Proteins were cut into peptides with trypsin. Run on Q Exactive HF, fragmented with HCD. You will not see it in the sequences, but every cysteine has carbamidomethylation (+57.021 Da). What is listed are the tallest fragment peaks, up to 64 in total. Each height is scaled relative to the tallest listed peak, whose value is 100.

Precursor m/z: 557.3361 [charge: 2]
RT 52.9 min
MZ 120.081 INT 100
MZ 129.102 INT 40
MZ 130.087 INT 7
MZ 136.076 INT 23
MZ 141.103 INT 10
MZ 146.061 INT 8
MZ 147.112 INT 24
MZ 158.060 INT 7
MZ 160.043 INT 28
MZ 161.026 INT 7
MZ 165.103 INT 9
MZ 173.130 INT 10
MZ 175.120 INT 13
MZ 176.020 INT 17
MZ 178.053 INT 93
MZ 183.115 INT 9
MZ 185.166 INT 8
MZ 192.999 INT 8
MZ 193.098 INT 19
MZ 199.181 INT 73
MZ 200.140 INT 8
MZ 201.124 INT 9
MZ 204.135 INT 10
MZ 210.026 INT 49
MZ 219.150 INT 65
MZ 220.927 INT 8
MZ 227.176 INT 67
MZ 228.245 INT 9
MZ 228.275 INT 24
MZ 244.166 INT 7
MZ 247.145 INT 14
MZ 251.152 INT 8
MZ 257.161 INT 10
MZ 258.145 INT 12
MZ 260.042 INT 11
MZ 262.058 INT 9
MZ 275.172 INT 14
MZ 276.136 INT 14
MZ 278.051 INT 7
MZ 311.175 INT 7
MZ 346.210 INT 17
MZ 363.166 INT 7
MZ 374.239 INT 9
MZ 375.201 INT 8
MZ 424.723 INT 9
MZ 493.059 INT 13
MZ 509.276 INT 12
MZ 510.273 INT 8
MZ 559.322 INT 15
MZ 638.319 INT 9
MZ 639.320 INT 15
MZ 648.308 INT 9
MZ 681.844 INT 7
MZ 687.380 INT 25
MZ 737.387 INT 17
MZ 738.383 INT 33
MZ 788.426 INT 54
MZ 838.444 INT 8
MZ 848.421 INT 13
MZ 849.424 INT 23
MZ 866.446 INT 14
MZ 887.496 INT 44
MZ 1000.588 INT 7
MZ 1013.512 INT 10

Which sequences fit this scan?
ILVTGAGQGIGK
Certainty: 99%

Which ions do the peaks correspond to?
129.102 → y1-H2O
130.087 → y1-NH3
147.112 → y1
199.181 → a2
204.135 → y2
227.176 → b2
258.145 → int(VTG)
374.239 → y4
559.322 → y6
687.380 → y8
788.426 → y9
887.496 → y10
1000.588 → y11
Probable second peptide in the scan: VFQVEYAQK (2+), giving b2 247.145, y2 275.172, y3 346.210, b3 375.201, y4 509.276, y5 638.319, y6 737.387